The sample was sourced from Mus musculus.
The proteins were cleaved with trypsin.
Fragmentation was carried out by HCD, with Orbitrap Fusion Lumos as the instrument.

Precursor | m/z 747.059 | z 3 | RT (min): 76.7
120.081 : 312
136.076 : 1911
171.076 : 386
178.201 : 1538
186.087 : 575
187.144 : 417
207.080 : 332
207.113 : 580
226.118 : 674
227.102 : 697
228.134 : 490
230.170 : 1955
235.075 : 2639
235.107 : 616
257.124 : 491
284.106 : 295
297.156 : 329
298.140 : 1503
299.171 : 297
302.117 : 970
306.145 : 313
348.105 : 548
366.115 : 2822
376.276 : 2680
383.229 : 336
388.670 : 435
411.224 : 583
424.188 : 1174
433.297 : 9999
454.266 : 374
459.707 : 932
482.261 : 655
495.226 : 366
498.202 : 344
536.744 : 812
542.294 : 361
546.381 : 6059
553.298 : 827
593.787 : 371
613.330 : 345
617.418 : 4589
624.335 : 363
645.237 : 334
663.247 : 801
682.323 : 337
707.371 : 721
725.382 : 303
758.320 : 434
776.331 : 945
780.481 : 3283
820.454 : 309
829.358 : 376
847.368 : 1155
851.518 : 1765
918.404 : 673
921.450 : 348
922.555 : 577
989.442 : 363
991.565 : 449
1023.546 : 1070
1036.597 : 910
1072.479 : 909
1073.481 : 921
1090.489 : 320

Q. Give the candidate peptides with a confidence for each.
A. M[+15.9949]SMPEALAAATINAAYALGK[+229.1629]
Posterior probability: 95%

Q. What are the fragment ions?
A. 376.276 y1 | 433.297 y2 | 546.381 y3 | 617.418 y4 | 780.481 y5 | 851.518 y6 | 922.555 y7 | 1036.597 y8 | 235.075 b2 | 366.115 b3 | 663.247 b6 | 776.331 b7 | 847.368 b8 | 918.404 b9 | 989.442 b10 | 1090.489 b11 | 171.076 b2-CH4SO | 302.117 b3-CH4SO | 348.105 b3-H2O | 645.237 b6-H2O | 758.320 b7-H2O | 829.358 b8-H2O | 1072.479 b11-H2O | 207.080 a2 | 186.087 internal NA | 207.113 internal AY-CO | 227.102 internal PE | 228.134 internal IN | 235.107 internal AY | 257.124 internal NAA | 298.140 internal PEA | 299.171 internal INA | 306.145 internal AAY | 411.224 internal PEAL | 482.261 internal PEALA | 553.298 internal PEALAA | 136.076 imm(Y) | 230.170 cleaved tag | 1073.481 b11-H2O 13C